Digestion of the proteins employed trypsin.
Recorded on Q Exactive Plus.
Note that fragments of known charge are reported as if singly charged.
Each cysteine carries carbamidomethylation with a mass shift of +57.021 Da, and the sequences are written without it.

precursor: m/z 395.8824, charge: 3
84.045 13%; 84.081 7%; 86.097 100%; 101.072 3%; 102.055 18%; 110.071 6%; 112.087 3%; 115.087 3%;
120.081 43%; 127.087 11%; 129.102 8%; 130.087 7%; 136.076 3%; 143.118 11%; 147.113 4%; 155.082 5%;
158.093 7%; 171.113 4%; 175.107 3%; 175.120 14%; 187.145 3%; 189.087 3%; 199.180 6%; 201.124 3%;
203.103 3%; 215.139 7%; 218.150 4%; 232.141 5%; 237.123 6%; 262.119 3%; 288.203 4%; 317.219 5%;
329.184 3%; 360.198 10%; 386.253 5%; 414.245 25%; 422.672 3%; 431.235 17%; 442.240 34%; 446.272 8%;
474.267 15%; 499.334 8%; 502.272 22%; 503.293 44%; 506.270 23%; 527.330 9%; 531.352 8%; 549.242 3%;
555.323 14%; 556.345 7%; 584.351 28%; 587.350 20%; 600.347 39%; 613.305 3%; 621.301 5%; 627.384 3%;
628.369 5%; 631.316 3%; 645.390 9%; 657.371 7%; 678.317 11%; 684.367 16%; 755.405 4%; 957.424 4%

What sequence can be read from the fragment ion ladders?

Precursor m/z = 395.8824, charge = 3+, neutral mass = 1184.625 Da.

Start at 19.018 (water plus a proton) and follow the y series from the C-terminus:
y1 175.120: +156.102 = R
y2 232.141: +57.021 = G
y3 360.198: +128.057 = Q
y4 431.235: +71.037 = A
y5 502.272: +71.037 = A
y6 631.316: +129.044 = E
The gap from the last y ion to the whole peptide (MH+) is 554.32, which corresponds to unidentified residues

b ions read from the N-terminal end; the starting point is a proton (1.007):
b ion 442.240: +441.233 = unidentified residues
b ion 555.323: +113.083 = L/I
b ion 684.367: +129.044 = E
b ion 755.405: +71.038 = A

The steps fix [gap 441.233]LEAAQGR, where a mass stands for residues that they leave open. Leu and Ile weigh the same, so both are written L.

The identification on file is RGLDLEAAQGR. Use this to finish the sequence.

Gap 441.233 -> RGLD (441.234)
The whole peptide comes to 1184.626 Da, against 1184.625 measured.

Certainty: secure
Peak identities: {"84.045": "immonium E-H2O", "86.097": "immonium L/I", "101.072": "immonium Q", "102.055": "immonium E", "112.087": "immonium R-NH3", "158.093": "y1-NH3", "175.120": "y1", "232.141": "y2", "360.198": "y3", "414.245": "a4", "431.235": "y4", "442.240": "b4", "502.272": "y5", "506.270": "b10++", "527.330": "a5", "555.323": "b5", "613.305": "y6-H2O", "631.316": "y6", "684.367": "b6", "755.405": "b7"}